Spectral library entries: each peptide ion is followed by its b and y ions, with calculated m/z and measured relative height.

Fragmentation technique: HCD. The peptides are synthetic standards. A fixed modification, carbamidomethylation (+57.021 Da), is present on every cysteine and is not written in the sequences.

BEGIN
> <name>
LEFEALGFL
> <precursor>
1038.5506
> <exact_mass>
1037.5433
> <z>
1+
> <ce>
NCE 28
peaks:
243.134;20 (b2)
279.170;20 (y2)
390.202;36 (b3)
519.245;31 (b4)
590.282;100 (b5)
703.366;24 (b6)
760.388;42 (b7)
END

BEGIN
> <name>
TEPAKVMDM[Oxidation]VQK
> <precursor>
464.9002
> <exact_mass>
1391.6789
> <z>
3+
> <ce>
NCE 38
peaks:
147.113;49 (y1)
231.098;100 (b2)
275.171;47 (y2)
374.240;29 (y3)
497.757;7 (y8^2+)
521.275;28 (y4)
533.275;12 (y9^2+)
636.302;27 (y5)
767.343;60 (y6)
866.411;52 (y7)
994.506;21 (y8)
1065.543;13 (y9)
END

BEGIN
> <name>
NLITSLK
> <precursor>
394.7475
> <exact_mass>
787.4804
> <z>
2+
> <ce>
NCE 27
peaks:
147.113;12 (y1)
228.134;20 (b2)
260.197;9 (y2)
281.184;3 (y5^2+)
337.726;2 (y6^2+)
341.218;5 (b3)
347.229;17 (y3)
448.277;59 (y4)
561.361;100 (y5)
674.445;9 (y6)
END

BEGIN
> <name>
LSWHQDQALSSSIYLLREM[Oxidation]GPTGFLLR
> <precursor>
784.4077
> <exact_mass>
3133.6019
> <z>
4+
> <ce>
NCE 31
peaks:
175.119;8 (y1)
201.123;6 (b2)
288.203;1 (y2)
401.287;1 (y3)
402.242;1 (y7^2+)
448.206;8 (b7^2+)
483.725;23 (b8^2+)
524.262;3 (b4)
540.267;10 (b9^2+)
548.355;1 (y4)
583.783;9 (b10^2+)
605.377;3 (y5)
646.843;9 (y11^2+)
652.320;3 (b5)
703.385;24 (y12^2+)
759.927;30 (y13^2+)
767.347;8 (b6)
803.477;4 (y7)
841.458;100 (y14^2+)
860.499;4 (y8)
895.406;10 (b7)
898.000;23 (y15^2+)
941.516;25 (y16^2+)
966.443;47 (b8)
985.032;25 (y17^2+)
1007.534;1 (y9)
1028.548;45 (y18^2+)
1079.527;11 (b9)
1085.090;6 (y19^2+)
1136.577;1 (y10)
1166.559;3 (b10)
1166.573;3 (b20^2+)
1340.623;1 (b12)
END

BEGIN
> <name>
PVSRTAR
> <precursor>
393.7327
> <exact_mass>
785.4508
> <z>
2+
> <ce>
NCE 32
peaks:
175.119;100 (y1)
197.128;37 (b2)
246.156;12 (y2)
295.672;16 (y5^2+)
345.206;15 (y6^2+)
347.204;16 (y3)
440.262;9 (b4)
541.309;10 (b5)
590.337;13 (y5)
612.346;22 (b6)
689.405;11 (y6)
END

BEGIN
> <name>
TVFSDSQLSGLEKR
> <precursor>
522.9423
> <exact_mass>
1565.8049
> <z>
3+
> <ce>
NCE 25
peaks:
175.119;1 (y1)
201.123;15 (b2)
303.214;1 (y2)
345.201;1 (y6^2+)
348.192;1 (b3)
401.743;1 (y7^2+)
432.257;1 (y3)
465.772;1 (y8^2+)
509.288;4 (y9^2+)
545.341;1 (y4)
566.801;4 (y10^2+)
602.362;1 (y5)
610.318;13 (y11^2+)
683.852;100 (y12^2+)
689.394;4 (y6)
733.386;2 (y13^2+)
765.341;1 (b7)
802.478;2 (y7)
930.537;1 (y8)
1017.569;1 (y9)
1132.596;1 (y10)
END